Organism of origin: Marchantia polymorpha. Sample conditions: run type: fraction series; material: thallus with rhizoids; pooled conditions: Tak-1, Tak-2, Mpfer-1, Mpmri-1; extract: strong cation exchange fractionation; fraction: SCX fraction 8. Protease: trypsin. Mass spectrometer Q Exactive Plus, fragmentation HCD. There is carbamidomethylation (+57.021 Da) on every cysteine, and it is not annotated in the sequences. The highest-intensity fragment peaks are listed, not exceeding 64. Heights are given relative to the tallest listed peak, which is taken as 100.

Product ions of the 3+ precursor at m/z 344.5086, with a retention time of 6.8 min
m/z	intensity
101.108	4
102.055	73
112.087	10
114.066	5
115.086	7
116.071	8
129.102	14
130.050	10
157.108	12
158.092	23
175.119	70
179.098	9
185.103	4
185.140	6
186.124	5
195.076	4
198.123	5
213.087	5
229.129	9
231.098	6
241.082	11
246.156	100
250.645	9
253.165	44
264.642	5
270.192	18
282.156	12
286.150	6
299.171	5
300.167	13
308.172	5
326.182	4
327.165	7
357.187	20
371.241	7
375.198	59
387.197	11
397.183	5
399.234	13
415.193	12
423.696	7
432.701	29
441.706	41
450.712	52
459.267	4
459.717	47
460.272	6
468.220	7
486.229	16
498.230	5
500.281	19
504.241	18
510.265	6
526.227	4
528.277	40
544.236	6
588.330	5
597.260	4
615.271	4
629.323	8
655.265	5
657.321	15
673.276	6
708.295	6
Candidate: IREEEEAR (near certain, 99%)
Modifications: none
Elemental formula: C41H70N14O17
Calculated mass: 1030.5043 Da
Explained intensity: 71%
Neutral mass: 1030.504 Da
Stretches of unproven order: none
Interpreted peaks:
immonium E: 102.055
immonium R-NH3: 112.087
y1-H2O: 157.108
y1-NH3: 158.092
y1: 175.119
y3-H2O++: 179.098
y2-NH3: 229.129
y2: 246.156
b2-NH3: 253.165
b4++: 264.642
b2: 270.192
int. RE: 286.150
y3-H2O: 357.187
a3: 371.241
y3: 375.198
int. REE-H2O: 397.183
b3: 399.234
int. REE: 415.193
y7-H2O++: 450.712
y7++: 459.717
y4-H2O: 486.229
a4: 500.281
y4: 504.241
b4-H2O: 510.265
b4: 528.277
int. REEE: 544.236
y5-H2O: 615.271
a5: 629.323
b5: 657.321